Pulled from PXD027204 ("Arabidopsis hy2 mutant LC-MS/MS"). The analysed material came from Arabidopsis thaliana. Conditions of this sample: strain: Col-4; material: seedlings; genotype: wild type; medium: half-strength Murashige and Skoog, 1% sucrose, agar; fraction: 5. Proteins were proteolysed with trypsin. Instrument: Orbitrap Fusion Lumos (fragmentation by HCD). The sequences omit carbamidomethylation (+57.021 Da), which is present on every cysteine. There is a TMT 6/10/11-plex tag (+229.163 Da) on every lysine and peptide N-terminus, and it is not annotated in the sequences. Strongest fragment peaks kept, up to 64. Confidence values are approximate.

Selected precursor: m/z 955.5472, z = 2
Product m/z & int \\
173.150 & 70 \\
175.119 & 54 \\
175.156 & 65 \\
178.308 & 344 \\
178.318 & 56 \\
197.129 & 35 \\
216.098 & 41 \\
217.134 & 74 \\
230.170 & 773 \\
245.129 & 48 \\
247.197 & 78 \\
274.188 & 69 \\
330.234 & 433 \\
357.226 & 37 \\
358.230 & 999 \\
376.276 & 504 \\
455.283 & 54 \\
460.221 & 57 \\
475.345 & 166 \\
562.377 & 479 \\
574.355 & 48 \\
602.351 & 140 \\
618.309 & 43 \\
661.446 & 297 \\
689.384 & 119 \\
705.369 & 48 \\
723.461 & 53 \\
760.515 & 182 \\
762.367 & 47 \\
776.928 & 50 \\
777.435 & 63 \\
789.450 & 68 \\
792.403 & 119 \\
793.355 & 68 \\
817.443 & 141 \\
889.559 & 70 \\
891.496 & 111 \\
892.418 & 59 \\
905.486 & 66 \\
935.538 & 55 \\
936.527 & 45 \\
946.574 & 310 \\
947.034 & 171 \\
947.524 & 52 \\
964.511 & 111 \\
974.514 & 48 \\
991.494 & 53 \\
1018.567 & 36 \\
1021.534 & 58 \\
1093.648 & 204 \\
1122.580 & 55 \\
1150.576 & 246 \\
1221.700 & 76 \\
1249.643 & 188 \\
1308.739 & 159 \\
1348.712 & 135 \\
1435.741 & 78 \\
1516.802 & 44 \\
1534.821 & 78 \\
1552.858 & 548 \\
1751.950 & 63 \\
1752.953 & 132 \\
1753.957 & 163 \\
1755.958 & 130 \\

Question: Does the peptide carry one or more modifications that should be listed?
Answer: No, none.

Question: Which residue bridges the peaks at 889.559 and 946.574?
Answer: That is a gap of 57.015, so it matches glycine (G) (residue mass 57.021).

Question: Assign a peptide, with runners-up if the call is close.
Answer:
  QPFSQFGEVVSVK - high, 99%

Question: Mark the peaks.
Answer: b1 (358.230), cleaved tag (230.170), y12 (1552.858), y1 (376.276), y3 (562.377), a1 (330.234), y7 (946.574), y4 (661.446), b8 (1150.576), y8 (1093.648), b9 (1249.643), y5 (760.515), precursor-NH3 2+ (947.034), y2 (475.345), y10 (1308.739), b5 (817.443), b3 (602.351), b10 (1348.712), b4 (689.384), b6 (964.511), b12 (1534.821), b11 (1435.741), y9 (1221.700), PF-CO internal (217.134), y6 (889.559), a5 (789.450), y12 2+ 13C (777.435), b7 (1021.534), PFSQ internal (460.221), a8 (1122.580), b2 (455.283), y12 2+ (776.928), PF internal (245.129), a3 (574.355), b12-H2O (1516.802), SQ internal (216.098)

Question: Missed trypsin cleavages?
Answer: No site was missed.

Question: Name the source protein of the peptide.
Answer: Polyadenylate-binding protein RBP47B (RBP47B, Q0WW84), residues 339 to 351 (other genes whose proteins hold it: 1).